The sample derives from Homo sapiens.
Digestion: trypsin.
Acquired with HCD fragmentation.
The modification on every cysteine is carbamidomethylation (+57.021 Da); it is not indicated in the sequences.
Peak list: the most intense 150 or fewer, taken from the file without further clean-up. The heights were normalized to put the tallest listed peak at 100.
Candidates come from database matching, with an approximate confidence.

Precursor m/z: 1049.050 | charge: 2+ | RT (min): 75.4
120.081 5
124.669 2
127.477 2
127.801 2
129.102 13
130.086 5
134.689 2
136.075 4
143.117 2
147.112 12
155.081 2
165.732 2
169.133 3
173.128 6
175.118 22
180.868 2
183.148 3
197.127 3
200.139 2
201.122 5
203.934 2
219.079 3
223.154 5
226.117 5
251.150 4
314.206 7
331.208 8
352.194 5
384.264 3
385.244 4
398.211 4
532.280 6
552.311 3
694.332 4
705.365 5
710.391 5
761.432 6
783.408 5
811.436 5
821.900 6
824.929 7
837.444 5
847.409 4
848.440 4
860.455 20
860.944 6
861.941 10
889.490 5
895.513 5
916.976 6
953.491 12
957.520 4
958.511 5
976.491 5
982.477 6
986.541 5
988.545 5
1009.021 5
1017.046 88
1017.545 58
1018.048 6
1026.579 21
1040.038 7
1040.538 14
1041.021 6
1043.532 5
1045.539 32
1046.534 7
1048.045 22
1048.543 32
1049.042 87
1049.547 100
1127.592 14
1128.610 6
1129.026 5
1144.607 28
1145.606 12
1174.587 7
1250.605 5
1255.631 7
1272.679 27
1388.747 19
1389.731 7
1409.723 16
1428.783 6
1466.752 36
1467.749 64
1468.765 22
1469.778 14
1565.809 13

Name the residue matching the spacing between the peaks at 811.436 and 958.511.
With a residue mass of 147.068, phenylalanine (F) matches the gap of 147.075.

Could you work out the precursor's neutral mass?
Neutral mass: 2096.085 Da; formula: (m/z − 1.00728) × 2.

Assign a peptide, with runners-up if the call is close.
SLLAM[Oxidation]VGHQVSFTLHEGVR [confident]

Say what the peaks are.
imm F 120.081 | a(2) 173.128 | y(1) 175.118 | b(2) 201.122 | b(3) 314.206 | y(3) 331.208 | int TLH 352.194 | b(4) 385.244 | b(5) 532.280 | y(12)(2+) 705.365 | y(6) 710.391 | b(8)-64 761.432 | y(14)(2+) 783.408 | y(7) 811.436 | b(9)-64 889.490 | b(9) 953.491 | y(8) 958.511 | parent-64(2+) 1017.046 | parent-64(2+) 13C 1017.545 | parent-64(2+) 13C2 1018.048 | parent-18(2+) 1040.038 | parent-17(2+) 1040.538 | y(9) 1045.539 | y(9) 13C 1046.534 | parent(2+) 1049.042 | parent(2+) 13C 1049.547 | y(10)-17 1127.592 | y(10) 1144.607 | y(10) 13C 1145.606 | y(11)-17 1255.631 | y(11) 1272.679 | y(12) 1409.723 | y(13) 1466.752 | y(13) 13C 1467.749 | y(13) 13C2 1468.765 | y(13) 13C3 1469.778 | y(14) 1565.809

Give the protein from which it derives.
Gem-associated protein 7 (GEMIN7, Q9H840), residues 69 to 87.

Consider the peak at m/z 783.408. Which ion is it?
Identity of m/z 783.408: y(14)(2+) - the last 14 residues (VGHQVSFTLHEGVR), charge 2+.